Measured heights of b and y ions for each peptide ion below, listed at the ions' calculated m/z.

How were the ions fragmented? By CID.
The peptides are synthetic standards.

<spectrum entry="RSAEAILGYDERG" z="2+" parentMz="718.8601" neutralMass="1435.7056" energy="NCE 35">
<mz>232.140 361.183 444.220 476.210 515.257 628.341 639.273 681.344 696.295 741.425 798.447 809.379 961.510 993.500 1076.537 1193.580 1205.580 1280.612</mz>
<intensity>6.0 55.0 7.0 2.0 2.0 5.0 2.0 10.0 8.0 5.0 3.0 2.0 5.0 10.0 100.0 2.0 5.0 4.0</intensity>
<annotation>"y2" "y3" "b4" "y4" "b5" "b6" "y5" "b12++" "y6" "b7" "b8" "y7" "b9" "y9" "b10" "y11" "b11" "y12"</annotation>
</spectrum>

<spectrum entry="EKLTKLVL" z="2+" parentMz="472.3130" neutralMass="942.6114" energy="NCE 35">
<mz>231.170 258.145 344.254 357.231 371.229 406.766 407.792 573.397 600.372 686.481 713.456 812.524</mz>
<intensity>17.8 5.5 4.1 6.8 17.8 100.0 39.7 35.6 5.5 71.2 11.0 24.7</intensity>
<annotation>"y2" "b2" "y3" "b6++" "b3" "b7++" "y7++" "y5" "b5" "y6" "b6" "b7"</annotation>
</spectrum>

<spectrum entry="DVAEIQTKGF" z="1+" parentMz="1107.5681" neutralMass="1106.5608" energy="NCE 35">
<mz>351.203 415.182 452.250 528.266 580.309 656.325 693.393 757.373 822.436 885.468 893.473 942.489 992.541</mz>
<intensity>13.0 46.0 23.0 49.0 25.0 27.0 38.0 81.0 15.0 17.0 27.0 100.0 26.0</intensity>
<annotation>"y3" "b4" "y4" "b5" "y5" "b6" "y6" "b7" "y7" "b8" "y8" "b9" "y9"</annotation>
</spectrum>

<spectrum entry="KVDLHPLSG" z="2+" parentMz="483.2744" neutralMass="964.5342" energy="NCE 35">
<mz>163.071 228.171 276.155 297.174 343.198 345.700 373.208 402.242 445.758 456.282 510.267 593.341 623.351 690.393 738.378 803.477 837.446</mz>
<intensity>4.0 2.0 2.0 2.0 9.0 13.0 58.0 69.0 47.0 9.0 8.0 100.0 15.0 3.0 20.0 10.0 24.0</intensity>
<annotation>"y2" "b2" "y3" "b5++" "b3" "b6++" "y4" "b7++" "b8++" "b4" "y5" "b5" "y6" "b6" "y7" "b7" "y8"</annotation>
</spectrum>

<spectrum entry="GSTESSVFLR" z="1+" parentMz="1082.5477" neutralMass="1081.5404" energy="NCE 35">
<mz>375.151 435.271 462.183 534.340 549.215 621.372 648.284 708.404 795.352 837.446 908.436 938.494 1025.526</mz>
<intensity>1.0 3.0 2.0 5.0 2.0 5.0 2.0 100.0 3.0 8.0 2.0 6.0 4.0</intensity>
<annotation>"b4" "y3" "b5" "y4" "b6" "y5" "b7" "y6" "b8" "y7" "b9" "y8" "y9"</annotation>
</spectrum>

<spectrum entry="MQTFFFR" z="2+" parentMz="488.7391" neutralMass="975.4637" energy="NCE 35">
<mz>175.119 260.106 322.187 361.154 423.219 469.256 508.222 616.324 655.291 717.372 845.430</mz>
<intensity>1.0 34.0 5.0 9.0 6.0 9.0 1.0 20.0 1.0 100.0 8.0</intensity>
<annotation>"y1" "b2" "y2" "b3" "y6++" "y3" "b4" "y4" "b5" "y5" "y6"</annotation>
</spectrum>

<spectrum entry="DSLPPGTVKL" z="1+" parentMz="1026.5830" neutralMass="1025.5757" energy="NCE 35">
<mz>517.334 567.277 614.387 668.325 711.440 767.393 824.524 895.488 911.556</mz>
<intensity>1.0 3.0 5.0 3.0 100.0 10.0 6.0 4.0 21.0</intensity>
<annotation>"y5" "b6" "y6" "b7" "y7" "b8" "y8" "b9" "y9"</annotation>
</spectrum>